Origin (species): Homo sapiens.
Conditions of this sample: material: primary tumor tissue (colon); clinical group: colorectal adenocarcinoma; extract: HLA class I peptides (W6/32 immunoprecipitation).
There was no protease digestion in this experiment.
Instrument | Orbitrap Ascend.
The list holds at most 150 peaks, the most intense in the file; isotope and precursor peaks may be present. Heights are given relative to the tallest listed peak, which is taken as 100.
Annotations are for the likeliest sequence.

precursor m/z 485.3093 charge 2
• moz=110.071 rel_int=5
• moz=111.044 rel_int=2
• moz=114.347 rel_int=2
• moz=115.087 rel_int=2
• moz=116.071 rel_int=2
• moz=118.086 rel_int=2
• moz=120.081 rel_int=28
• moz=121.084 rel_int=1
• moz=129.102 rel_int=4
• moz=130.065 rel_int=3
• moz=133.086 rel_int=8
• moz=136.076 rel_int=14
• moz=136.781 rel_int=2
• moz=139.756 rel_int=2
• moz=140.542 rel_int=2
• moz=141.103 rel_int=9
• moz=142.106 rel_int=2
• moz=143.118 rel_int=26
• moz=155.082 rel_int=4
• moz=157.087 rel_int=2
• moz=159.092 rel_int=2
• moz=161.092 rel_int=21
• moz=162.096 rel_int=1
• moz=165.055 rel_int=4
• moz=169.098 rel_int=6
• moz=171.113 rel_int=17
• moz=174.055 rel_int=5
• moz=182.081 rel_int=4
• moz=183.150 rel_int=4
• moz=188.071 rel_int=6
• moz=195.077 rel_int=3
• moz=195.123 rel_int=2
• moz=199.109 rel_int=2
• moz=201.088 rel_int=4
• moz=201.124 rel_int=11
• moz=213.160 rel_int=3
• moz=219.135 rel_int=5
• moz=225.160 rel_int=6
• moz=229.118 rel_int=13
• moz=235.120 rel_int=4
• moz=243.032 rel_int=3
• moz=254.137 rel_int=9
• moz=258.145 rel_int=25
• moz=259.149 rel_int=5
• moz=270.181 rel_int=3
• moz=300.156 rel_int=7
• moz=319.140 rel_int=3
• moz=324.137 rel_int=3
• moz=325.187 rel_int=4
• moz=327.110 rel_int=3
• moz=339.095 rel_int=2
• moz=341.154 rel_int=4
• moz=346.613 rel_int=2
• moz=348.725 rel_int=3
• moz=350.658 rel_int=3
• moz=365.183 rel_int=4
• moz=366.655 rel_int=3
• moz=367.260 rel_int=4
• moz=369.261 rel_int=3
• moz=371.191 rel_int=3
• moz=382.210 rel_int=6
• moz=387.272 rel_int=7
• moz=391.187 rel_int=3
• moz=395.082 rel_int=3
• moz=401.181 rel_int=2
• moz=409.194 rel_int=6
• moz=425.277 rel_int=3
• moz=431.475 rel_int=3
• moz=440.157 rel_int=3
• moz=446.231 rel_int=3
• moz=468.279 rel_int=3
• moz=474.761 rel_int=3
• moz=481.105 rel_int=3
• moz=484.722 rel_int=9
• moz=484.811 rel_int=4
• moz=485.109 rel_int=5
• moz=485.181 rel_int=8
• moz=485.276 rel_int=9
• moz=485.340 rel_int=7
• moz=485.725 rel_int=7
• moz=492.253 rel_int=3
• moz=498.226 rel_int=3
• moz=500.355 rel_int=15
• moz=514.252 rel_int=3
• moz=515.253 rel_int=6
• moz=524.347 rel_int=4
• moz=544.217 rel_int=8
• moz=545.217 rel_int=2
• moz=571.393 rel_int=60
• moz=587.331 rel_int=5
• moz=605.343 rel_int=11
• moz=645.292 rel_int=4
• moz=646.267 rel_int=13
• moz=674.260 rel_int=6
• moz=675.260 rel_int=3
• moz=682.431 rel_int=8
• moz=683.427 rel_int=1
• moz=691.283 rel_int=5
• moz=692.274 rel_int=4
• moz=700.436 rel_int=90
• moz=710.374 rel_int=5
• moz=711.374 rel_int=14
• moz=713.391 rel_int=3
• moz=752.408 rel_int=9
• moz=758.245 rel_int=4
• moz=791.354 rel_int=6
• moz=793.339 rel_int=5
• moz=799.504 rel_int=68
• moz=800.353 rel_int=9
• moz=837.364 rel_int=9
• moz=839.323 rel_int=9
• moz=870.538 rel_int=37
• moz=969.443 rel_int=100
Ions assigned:
y1+	118.086
y3+	387.272
y4+	500.355
y5+	571.393
y6+	700.436
y7+	799.504
y8+	870.538
b2+	171.113
b3+	270.181
y2-H2O+	213.160
y3-H2O+	369.261
y6-H2O+	682.431
a2+	143.118
internal AVE	300.156
internal AVEA	371.191
Putative peptide: VAVEAIRLV 99%
Molecular formula: C44H80N12O12; Error: +2.2 ppm; Explained intensity: 36%; Backbone bonds with an ion: 7 of 8; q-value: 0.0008; Source protein: Cohesin subunit SA-1 (STAG1, Q8WVM7); Residues: 389-397; Neutral mass: 968.604 Da